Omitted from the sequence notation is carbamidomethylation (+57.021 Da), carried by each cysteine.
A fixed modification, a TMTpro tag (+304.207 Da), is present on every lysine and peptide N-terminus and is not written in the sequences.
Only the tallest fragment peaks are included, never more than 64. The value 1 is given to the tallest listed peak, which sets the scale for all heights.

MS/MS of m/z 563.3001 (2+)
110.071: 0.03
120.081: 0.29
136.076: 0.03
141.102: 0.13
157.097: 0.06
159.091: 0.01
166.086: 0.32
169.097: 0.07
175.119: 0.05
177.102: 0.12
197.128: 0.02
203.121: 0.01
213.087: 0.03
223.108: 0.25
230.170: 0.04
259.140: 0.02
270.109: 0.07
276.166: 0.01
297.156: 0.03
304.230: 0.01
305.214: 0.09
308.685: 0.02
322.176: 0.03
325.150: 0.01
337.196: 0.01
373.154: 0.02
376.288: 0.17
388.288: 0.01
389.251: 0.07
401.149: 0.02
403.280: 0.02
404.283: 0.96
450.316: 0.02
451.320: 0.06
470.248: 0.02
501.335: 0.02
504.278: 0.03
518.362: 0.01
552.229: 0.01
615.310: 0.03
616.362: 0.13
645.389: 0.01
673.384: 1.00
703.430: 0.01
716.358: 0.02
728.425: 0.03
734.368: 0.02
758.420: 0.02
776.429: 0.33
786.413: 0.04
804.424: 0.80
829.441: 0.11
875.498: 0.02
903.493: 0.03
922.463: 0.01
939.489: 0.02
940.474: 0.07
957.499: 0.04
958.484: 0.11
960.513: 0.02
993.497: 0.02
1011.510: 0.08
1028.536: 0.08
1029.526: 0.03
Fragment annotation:
166.086 → y1
223.108 → y2
322.176 → y3
404.283 → b1
501.335 → b2
616.362 → b3
673.384 → b4
804.424 → b5
903.493 → b6
960.513 → b7
786.413 → b5-H2O
376.288 → a1
645.389 → a4
776.429 → a5
875.498 → a6
157.097 → int(VG)
213.087 → int(PD)
270.109 → int(PDG)
401.149 → int(PDGM)
120.081 → immonium F
305.214 → cleaved tag
ID: VPDGMVGF
Certainty: very high
Bonds covered: 7 of 7; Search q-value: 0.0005; Organism: Rattus norvegicus; Observed mass: 1124.586 Da; Specificity: one end was not made by the enzyme

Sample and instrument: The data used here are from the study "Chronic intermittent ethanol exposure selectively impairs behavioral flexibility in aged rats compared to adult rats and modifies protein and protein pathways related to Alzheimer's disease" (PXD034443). Sample origin: Rattus norvegicus. Conditions of this sample: material: hippocampus; time: young adult (8 weeks old at start); tmt mix: ethanol gavage and water gavage rats; fraction: 24. The proteins underwent trypsin digestion. Tandem mass spectra were obtained on Q Exactive HF.